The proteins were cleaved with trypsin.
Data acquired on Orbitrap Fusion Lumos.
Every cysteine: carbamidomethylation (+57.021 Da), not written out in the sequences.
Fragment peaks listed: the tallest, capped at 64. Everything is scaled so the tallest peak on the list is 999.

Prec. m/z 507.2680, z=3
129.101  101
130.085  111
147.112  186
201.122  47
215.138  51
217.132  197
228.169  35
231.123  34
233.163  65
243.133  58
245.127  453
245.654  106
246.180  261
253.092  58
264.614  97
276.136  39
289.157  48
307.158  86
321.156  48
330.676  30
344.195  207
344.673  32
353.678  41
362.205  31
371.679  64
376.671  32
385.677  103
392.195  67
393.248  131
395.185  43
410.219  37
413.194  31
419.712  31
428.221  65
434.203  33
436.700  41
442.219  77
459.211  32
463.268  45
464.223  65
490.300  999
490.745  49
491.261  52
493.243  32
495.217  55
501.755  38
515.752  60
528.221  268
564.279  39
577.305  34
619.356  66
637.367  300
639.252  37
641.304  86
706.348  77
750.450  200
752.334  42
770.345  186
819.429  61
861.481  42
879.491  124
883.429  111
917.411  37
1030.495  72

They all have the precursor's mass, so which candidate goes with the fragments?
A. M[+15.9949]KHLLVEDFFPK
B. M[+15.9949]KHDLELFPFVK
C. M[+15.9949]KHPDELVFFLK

B, peptide M[+15.9949]KHDLELFPFVK. Matched b and y ions per candidate: 3 for A, 21 for B and 4 for C.

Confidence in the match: 0.99
Peak assignments: 490.300 is y4, 245.127 is internal-FP, 637.367 is y5, 528.221 is b4, 246.180 is y2, 344.195 is internal-PFV, 750.450 is y6, 217.132 is internal-FP-CO, 147.112 is y1, 770.345 is b6, 393.248 is y3, 879.491 is y7, 130.085 is y1-NH3, 883.429 is b7, 245.654 is y4^2, 385.677 is b6^2, 129.101 is y1-H2O, 264.614 is b4^2, 641.304 is b5, 442.219 is b7^2, 706.348 is b6-CH4SO, 1030.495 is b8, 392.195 is internal-FPF, 464.223 is b4-CH4SO, 819.429 is b7-CH4SO, 515.752 is b8^2, 243.133 is internal-LE, 253.092 is internal-HD, 495.217 is internal-HDLE, 491.261 is internal-FPFV, 215.138 is internal-LE-CO, 321.156 is b5^2, 395.185 is b3-H2O, 861.481 is y7-H2O, 752.334 is b6-H2O, 564.279 is b9^2, 276.136 is b2, 228.169 is y2-H2O, 577.305 is b5-CH4SO, 376.671 is b6-H2O^2, 413.194 is b3